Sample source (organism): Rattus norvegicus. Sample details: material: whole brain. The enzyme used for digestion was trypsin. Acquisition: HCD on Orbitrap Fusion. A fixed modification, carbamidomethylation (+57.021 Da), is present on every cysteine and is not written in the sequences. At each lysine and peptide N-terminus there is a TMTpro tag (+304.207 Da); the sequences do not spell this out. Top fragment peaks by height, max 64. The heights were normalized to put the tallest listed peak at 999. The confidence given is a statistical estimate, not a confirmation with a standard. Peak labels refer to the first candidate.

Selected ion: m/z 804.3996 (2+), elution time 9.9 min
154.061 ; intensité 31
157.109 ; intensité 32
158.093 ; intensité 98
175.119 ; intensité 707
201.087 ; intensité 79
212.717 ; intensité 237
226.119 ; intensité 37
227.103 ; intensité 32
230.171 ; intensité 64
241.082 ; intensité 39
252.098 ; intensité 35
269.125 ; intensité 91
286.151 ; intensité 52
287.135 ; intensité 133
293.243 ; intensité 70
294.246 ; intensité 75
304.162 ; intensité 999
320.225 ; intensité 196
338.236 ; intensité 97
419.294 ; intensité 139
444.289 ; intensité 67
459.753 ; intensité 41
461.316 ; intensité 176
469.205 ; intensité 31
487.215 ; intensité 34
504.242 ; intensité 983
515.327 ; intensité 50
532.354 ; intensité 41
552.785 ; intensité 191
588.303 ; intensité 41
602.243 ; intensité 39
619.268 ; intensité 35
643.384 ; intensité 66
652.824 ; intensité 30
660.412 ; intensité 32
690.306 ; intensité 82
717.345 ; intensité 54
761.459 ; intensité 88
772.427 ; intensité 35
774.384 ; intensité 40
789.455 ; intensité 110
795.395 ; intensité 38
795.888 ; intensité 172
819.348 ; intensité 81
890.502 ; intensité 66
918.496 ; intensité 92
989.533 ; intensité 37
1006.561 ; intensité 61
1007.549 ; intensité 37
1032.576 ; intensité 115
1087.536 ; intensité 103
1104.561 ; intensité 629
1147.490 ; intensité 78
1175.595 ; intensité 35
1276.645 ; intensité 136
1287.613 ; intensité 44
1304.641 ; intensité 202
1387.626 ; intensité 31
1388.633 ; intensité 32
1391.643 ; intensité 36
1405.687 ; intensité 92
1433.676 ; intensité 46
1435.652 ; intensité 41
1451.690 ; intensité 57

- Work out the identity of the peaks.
  y1 +R 175.119, y2 +E 304.162, y4 +AE 504.242, y5 +D 619.268, y6 +A 690.306, y7 +E 819.348, y10 +AQE 1147.490, b1 +R 461.316, b2 +A 532.354, b3 +Q 660.412, b4 +E 789.455, b5 +E 918.496, b5 2+ 459.753, b6 +A 989.533, b7 +D 1104.561, b7 2+ 552.785, b8 +A 1175.595, b8 2+ 588.303, b9 +E 1304.641, b9 2+ 652.824, b10 +E 1433.676, b10 2+ 717.345, y1-H2O 157.109, y1-NH3 158.093, y2-H2O 286.151, y2-NH3 287.135, y4-NH3 487.215, y5-NH3 602.243, b2-NH3 515.327, b3-NH3 643.384, b4-NH3 772.427, b7-NH3 1087.536, b9-NH3 1287.613, a4 761.459, a5 890.502, a9 1276.645, a10 1405.687, parent-H2O 2+ 795.395, parent-NH3 2+ 795.888, EA internal 201.087

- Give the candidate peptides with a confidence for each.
  RAQEEADAEER
P(correct): 99%
Could also be: none found

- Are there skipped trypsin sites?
  1 skipped, after R1.

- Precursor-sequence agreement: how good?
  The computed m/z is 804.4009; the error is therefore -1.6 ppm.